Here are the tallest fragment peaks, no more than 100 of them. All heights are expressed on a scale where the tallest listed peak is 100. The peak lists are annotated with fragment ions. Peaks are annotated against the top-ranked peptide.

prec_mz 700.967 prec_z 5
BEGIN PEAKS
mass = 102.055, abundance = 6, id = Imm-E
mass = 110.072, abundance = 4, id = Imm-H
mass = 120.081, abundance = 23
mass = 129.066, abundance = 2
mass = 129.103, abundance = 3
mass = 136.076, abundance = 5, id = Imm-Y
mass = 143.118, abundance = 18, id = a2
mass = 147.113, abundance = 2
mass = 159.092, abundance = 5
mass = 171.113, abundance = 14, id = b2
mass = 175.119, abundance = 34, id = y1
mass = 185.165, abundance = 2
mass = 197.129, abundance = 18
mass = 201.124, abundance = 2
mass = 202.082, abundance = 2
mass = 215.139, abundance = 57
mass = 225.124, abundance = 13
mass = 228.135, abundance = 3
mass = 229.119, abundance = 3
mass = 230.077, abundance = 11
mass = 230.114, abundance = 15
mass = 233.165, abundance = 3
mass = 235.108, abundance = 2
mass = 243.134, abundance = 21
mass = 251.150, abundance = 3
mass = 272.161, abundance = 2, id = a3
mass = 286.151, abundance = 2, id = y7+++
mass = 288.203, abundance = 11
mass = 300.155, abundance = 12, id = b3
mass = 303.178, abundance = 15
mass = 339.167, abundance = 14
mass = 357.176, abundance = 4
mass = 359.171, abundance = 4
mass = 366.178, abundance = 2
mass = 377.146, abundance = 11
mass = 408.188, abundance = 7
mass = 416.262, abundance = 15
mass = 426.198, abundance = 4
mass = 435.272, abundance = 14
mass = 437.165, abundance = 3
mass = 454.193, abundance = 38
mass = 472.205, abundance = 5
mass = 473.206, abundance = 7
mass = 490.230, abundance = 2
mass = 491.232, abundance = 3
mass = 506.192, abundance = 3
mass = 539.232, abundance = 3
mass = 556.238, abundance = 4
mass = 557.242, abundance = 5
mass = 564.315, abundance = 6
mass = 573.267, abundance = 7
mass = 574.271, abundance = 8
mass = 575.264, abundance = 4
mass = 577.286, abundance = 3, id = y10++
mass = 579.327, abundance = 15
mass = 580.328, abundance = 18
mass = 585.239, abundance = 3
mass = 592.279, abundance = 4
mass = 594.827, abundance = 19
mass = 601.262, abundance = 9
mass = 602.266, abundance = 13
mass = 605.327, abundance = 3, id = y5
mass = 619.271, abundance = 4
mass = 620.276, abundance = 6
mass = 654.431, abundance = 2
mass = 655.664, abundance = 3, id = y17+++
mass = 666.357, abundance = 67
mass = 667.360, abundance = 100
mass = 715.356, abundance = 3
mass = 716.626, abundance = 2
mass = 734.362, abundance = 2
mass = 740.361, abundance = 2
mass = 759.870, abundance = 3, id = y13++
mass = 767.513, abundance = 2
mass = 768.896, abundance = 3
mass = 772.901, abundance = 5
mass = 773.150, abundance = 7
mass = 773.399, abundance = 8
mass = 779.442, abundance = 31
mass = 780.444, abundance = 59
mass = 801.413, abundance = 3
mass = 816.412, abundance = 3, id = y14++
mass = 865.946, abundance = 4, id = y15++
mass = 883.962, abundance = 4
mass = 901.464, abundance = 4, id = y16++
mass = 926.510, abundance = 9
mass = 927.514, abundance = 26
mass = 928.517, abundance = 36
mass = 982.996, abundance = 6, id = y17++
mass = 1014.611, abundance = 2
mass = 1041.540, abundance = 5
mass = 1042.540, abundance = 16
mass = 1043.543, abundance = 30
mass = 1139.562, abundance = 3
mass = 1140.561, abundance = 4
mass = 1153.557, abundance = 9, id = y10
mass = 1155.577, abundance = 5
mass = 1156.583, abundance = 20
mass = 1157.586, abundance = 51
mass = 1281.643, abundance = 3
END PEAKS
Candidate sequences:
1. AVELPEKQEQLSAIYAVLDHLPEANHTSLER | 90%
Modified residues: none | Molecular formula: C154H246N42O51 | Theoretical neutral mass: 3499.7947 Da | Intensity explained: 12% | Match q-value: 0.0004 | Protein match: Unconventional myosin-IXb (Myo9b, Q9QY06) | Precursor neutral mass: 3499.799 Da | Order taken from the database: A1-V2, L4-I14, D19-L21, P22-A24, N25-H26, T27-E30

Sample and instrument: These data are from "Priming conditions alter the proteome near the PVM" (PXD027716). Species: Mus musculus. Digest: trypsin. MS instrument: Q Exactive HF | fragmentation: HCD.